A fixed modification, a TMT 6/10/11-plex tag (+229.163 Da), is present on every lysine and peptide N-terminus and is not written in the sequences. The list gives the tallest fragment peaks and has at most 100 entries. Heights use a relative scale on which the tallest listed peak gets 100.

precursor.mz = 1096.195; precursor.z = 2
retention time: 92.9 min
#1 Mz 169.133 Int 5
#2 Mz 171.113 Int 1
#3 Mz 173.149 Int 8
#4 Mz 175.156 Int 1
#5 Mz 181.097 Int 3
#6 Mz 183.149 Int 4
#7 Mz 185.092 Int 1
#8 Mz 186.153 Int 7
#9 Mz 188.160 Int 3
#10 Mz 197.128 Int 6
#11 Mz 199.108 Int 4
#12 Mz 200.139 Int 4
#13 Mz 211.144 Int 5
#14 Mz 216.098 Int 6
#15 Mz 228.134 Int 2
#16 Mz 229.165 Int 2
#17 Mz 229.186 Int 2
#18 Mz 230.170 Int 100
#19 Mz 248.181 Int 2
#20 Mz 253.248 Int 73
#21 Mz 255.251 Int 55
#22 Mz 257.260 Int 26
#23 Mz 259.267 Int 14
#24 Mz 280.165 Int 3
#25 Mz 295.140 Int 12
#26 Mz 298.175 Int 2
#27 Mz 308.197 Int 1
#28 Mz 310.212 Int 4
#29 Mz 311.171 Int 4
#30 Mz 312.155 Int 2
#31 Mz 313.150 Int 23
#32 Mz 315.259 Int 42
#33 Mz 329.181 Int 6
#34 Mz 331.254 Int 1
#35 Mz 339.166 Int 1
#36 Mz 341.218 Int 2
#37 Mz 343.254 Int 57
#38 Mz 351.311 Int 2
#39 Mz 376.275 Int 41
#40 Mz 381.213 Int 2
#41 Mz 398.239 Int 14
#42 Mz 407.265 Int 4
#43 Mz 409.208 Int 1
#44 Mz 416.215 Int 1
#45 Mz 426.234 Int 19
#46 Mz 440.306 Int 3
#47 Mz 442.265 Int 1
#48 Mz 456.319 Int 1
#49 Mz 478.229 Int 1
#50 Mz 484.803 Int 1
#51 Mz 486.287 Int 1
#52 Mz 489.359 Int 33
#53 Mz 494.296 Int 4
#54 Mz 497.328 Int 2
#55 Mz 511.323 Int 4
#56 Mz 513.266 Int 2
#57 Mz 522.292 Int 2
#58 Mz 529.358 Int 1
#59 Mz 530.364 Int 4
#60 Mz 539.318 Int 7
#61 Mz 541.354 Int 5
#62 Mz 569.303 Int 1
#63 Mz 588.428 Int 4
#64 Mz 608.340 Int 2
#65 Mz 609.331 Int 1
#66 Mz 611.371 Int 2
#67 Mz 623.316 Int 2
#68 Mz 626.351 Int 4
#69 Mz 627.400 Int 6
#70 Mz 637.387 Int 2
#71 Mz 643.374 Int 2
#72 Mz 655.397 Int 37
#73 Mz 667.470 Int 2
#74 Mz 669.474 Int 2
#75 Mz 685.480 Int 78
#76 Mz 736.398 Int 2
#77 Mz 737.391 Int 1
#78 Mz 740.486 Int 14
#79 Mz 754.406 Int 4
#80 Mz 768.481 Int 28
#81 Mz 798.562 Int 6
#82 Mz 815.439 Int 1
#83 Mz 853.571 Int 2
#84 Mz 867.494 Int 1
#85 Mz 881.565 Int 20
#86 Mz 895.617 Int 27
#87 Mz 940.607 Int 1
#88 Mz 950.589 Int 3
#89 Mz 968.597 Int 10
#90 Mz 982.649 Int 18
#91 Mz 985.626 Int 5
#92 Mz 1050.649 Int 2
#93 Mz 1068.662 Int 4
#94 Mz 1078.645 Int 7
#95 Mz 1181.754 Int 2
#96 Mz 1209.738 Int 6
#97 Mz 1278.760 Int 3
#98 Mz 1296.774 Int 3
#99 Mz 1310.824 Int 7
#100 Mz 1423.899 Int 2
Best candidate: LPTNILSQISPLPVLK
Certainty: firm, 99%
Alternatives: none in contention
PTMs: only the fixed ones; Chemical formula: C97[13C]8H181N21[15N]2O26; Monoisotopic mass: 2190.3757 Da; Explained intensity: 72%; Bonds covered: 14 of 15; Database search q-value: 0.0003; Measured neutral mass: 2190.375 Da
Labelled peaks: 230.170 (cleaved tag); 685.480 (y4+); 343.254 (b1+); 315.259 (a1+); 376.275 (y1+); 655.397 (b4+); 489.359 (y2+); 768.481 (b5+); 895.617 (y6+); 313.150 (int PTN); 881.565 (b6+); 426.234 (int PTNI); 982.649 (y7+); 740.486 (a5+); 295.140 (int PTN-H2O); 968.597 (b7+); 539.318 (int PTNIL); 1078.645 (b8-H2O+); 1310.824 (y10+); 1209.738 (b9+); 627.400 (a4+); 329.181 (int TNI); 197.128 (int PV); 216.098 (int TN); 798.562 (y5+); 541.354 (b3+); 211.144 (int PL); 169.133 (int PV-CO); 183.149 (int PL-CO); 626.351 (int PTNILS); 311.171 (int TNI-H2O); 200.139 (int NI-CO); 199.108 (int PT); 310.212 (int LPV); 588.428 (y3+); 407.265 (int PLPV); 1296.774 (b10+); 950.589 (b7-H2O+); 181.097 (int PT-H2O); 1278.760 (b10-H2O+); 440.306 (b2+); 280.165 (int ISP-H2O); 667.470 (y4-H2O+); 1423.899 (y11+); 298.175 (int ISP); 228.134 (int NI); 637.387 (b4-H2O+); 853.571 (a6+); 341.218 (int NIL); 308.197 (int PLP); 442.265 (int TNIL); 940.607 (a7+); 171.113 (int PT-CO); 416.215 (int SQIS); 185.092 (int SP)

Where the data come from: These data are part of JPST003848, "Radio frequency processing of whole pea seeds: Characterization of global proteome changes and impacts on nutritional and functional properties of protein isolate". Sample species: Lathyrus oleraceus subsp. oleraceus. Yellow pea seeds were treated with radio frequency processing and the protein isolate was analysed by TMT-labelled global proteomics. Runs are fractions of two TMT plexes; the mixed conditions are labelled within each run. Experimental condition: material: seed protein isolate. Proteolysis: trypsin. MS instrument: Q Exactive.